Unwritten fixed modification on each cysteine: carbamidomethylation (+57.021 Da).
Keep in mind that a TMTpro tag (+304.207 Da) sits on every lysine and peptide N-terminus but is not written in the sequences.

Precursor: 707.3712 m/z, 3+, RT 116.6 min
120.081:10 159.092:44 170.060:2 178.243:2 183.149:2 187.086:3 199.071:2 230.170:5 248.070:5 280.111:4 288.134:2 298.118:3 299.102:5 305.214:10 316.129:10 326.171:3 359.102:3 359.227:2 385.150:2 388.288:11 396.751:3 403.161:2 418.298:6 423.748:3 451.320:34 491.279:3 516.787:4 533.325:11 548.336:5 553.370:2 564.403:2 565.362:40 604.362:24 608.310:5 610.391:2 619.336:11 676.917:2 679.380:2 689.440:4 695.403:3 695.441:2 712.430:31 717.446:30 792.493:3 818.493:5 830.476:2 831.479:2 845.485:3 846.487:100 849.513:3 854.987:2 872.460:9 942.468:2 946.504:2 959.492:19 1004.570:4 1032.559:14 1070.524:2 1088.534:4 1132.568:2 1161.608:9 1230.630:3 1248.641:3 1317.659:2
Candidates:
1) LDALEWESCFNK	99%
Molecular formula: C83[13C]14H148N18[15N]4O28S; Cleavages seen: 11 of 11; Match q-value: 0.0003; Protein: Golgi-specific brefeldin A-resistance guanine nucleotide exchange factor 1 (GBF1, Q92538); Protein positions: 1581-1592; Taxon: Homo sapiens; Measured neutral mass: 2119.092 Da; Residues whose order the peaks leave open: none
Explained peaks: Imm-F = 120.08; Imm-W = 159.09; SC internal = 248.07; EW-CO internal = 288.13; EW-H2O internal = 298.12; tag ion = 305.21; EW internal = 316.13; WES-H2O internal = 385.15; WES internal = 403.16; b1+ = 418.30; y1+ = 451.32; b2+ = 533.33; y2-NH3+ = 548.34; y2+ = 565.36; b3+ = 604.36; y3-NH3+ = 695.40; y3+ = 712.43; b4+ = 717.45; a5+ = 818.49; b5+ = 846.49; y4+ = 872.46; y5-NH3+ = 942.47; y5+ = 959.49; a6+ = 1004.57; b6+ = 1032.56; y6-H2O+ = 1070.52; y6+ = 1088.53; b7+ = 1161.61; b8-H2O+ = 1230.63; b8+ = 1248.64

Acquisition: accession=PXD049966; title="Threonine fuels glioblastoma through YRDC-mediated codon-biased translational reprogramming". Sample from Homo sapiens. The proteins were cleaved with trypsin. The peptide ions were fragmented by HCD; the mass spectrometer was Orbitrap Fusion Lumos.